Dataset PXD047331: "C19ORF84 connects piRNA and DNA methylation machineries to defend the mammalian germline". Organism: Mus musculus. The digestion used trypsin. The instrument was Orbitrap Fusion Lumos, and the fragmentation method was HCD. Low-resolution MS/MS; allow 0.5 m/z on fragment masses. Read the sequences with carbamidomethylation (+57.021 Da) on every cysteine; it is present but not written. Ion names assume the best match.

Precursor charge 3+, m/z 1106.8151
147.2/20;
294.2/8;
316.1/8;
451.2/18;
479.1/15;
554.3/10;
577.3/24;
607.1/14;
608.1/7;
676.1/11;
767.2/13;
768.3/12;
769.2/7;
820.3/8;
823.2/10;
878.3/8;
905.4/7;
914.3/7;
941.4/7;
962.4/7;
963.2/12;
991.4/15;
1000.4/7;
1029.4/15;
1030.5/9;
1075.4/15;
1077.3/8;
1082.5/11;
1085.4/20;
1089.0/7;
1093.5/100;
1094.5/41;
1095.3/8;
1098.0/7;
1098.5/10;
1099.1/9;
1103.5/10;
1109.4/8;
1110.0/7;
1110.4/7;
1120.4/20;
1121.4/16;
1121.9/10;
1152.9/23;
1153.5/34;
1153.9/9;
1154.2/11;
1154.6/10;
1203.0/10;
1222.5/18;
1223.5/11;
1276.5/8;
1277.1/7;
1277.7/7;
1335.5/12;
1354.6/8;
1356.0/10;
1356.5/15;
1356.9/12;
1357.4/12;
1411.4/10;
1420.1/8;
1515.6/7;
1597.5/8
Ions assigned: y1 = 147.2, y2 = 294.2, y4 = 554.3, y15²⁺ = 905.4, y16²⁺ = 962.4, y18²⁺ = 1109.4, y19²⁺ = 1153.5, y20²⁺ = 1203.0, y21²⁺ = 1276.5, y22²⁺ = 1356.5, y23²⁺ = 1420.1, y10-H2O = 1222.5, y10-H2O isotope = 1223.5
Best hit: QMGYQCFVSFFDLRDPSQIDSNEPYM[Oxidation]K
Match probability: 0.90
PTMs: oxidation on M26
Theoretical neutral mass: 3317.4468 Da
Precursor error: -7.0 ppm
Intensity explained: 20%
Order taken from the database: Q1-Y4, L13-E23, P24-Y25